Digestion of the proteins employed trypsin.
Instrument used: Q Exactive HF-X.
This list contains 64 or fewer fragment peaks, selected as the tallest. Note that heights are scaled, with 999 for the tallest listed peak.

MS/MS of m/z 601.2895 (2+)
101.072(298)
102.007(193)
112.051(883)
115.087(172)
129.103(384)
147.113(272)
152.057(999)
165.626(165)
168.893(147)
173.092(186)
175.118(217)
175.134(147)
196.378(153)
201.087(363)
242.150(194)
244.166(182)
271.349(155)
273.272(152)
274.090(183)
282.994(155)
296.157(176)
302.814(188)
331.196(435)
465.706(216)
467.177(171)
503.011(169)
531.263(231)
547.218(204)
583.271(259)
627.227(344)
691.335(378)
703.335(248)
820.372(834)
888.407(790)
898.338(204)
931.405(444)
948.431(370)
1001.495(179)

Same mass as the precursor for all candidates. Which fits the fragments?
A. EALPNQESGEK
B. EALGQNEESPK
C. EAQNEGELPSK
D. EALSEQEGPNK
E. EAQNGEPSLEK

B, sequence EALGQNEESPK.

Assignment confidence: firm
Fragment matches: Q immonium 101.072 | y1-H2O 129.103 | y1 147.113 | a2 173.092 | b2 201.087 | int ALG 242.150 | y2 244.166 | y3 331.196 | y8 888.407 | y9 1001.495